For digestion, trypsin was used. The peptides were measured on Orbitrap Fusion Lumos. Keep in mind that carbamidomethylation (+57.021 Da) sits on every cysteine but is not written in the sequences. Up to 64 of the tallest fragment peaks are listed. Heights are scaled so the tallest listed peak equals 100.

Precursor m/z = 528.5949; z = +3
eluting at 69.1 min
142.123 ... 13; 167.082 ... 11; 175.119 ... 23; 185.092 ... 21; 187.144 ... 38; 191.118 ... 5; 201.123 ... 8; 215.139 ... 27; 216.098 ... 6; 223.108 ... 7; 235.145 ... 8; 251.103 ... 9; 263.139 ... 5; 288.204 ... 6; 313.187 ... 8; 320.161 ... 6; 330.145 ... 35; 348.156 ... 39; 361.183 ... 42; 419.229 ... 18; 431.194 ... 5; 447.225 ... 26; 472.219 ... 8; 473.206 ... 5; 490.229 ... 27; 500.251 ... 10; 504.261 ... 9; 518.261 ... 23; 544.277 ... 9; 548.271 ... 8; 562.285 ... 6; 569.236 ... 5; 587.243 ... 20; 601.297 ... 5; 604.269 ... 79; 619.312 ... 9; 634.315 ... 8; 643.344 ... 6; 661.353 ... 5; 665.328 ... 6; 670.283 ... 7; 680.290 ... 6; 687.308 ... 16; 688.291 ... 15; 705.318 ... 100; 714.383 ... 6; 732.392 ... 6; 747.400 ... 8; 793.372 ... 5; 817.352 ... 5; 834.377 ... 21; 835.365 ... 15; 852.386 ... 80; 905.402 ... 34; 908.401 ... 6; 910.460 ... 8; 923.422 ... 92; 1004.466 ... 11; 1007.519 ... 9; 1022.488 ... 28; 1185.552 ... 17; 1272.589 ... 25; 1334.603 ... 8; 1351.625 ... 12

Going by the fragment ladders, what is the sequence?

The precursor has m/z 528.5949 and charge 3+, which gives a neutral mass of 1582.763 Da.

y series read C-terminus first; origin at water plus a proton (19.018):
y1 175.119: +156.101 = R
y 361.183: +186.064 = a mass that would fit W, or A + D, or E + G
y 490.229: +129.046 = E
y 604.269: +114.040 = N
y 705.318: +101.049 = T
y 852.386: +147.068 = F
y 923.422: +71.036 = A
y 1022.488: +99.066 = V
y 1185.552: +163.064 = Y
y 1272.589: +87.037 = S
Delta mass, final y ion to intact peptide (MH+): 311.18 = an unresolved gap

b ions in order from the N-terminus, measured from a proton (1.007):
b2 215.139: +214.132 = a mass that would fit L/I + T
b 562.285: +347.146 = an unresolved gap
b 661.353: +99.068 = V
b 732.392: +71.039 = A

Joining the ladders at b 215.139 and y 1272.589: 97.05 = P

These steps get as far as <214.132>PSYVAFTNE<186.064>R, leaving the gaps open.

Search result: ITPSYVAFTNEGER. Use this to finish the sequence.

- IT: calculated 214.132, observed 214.132
- GE: calculated 186.064, observed 186.064
The peptide's calculated mass is 1582.763 Da.

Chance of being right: 99%
Annotation:
167.082	internal-PS-H2O
175.119	y1
185.092	internal-PS
187.144	a2
215.139	b2
216.098	internal-TN
223.108	internal-SY-CO
235.145	internal-YV-CO
251.103	internal-SY
263.139	internal-YV
320.161	internal-AFT
330.145	internal-PSY-H2O
348.156	internal-PSY
361.183	y3
419.229	internal-VAFT
447.225	internal-PSYV
472.219	y4-H2O
490.229	y4
518.261	internal-PSYVA
544.277	b5-H2O
562.285	b5
587.243	y5-NH3
604.269	y5
643.344	b6-H2O
661.353	b6
665.328	internal-PSYVAF
687.308	y6-H2O
688.291	y6-NH3
705.318	y6
714.383	b7-H2O
732.392	b7
834.377	y7-H2O
835.365	y7-NH3
852.386	y7
923.422	y8
1022.488	y9
1185.552	y10
1272.589	y11
1351.625	y12-H2O